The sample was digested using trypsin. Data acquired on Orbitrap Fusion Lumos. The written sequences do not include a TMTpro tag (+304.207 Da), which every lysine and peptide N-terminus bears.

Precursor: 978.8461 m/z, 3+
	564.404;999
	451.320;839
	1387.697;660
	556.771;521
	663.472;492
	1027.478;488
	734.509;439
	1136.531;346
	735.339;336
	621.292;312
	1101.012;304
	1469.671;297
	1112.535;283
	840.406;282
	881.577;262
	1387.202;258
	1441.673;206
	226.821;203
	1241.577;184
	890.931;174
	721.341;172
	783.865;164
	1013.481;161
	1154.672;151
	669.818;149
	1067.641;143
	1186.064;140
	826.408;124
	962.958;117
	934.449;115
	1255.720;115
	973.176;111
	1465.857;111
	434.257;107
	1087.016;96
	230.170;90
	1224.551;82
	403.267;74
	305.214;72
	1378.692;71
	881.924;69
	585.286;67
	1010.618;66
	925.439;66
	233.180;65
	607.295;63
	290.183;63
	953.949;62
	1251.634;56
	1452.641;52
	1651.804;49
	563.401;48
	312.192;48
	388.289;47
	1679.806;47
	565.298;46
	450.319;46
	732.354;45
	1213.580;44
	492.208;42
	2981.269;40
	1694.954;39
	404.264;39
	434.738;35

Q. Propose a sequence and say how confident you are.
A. {"EMFREDEPMPLTSGEFAVLK": "99%"}

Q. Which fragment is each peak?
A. 564.404 -> y2, 451.320 -> y1, 556.771 -> b6++, 663.472 -> y3, 1027.478 -> b15++, 734.509 -> y4, 1136.531 -> b17++, 735.339 -> b9++, 621.292 -> b7++, 1101.012 -> b16++, 1469.671 -> b9, 1112.535 -> b6, 840.406 -> b11++, 881.577 -> y5, 1441.673 -> a9, 1241.577 -> b7, 890.931 -> b12++, 783.865 -> b10++, 1154.672 -> y8, 669.818 -> b8++, 1067.641 -> y7, 1186.064 -> b18++, 962.958 -> b14++, 934.449 -> b13++, 1255.720 -> y9, 973.176 -> precursor-NH3+++, 1465.857 -> y11, 434.257 -> b1, 1224.551 -> b7-NH3, 305.214 -> cleaved tag, 881.924 -> b12-H2O++, 585.286 -> internal PLTSGE, 1010.618 -> y6, 925.439 -> b13-H2O++, 953.949 -> b14-H2O++, 1452.641 -> b9-NH3, 1651.804 -> a11, 312.192 -> internal PLT, 1679.806 -> b11, 565.298 -> b2, 1213.580 -> a7, 434.738 -> b4++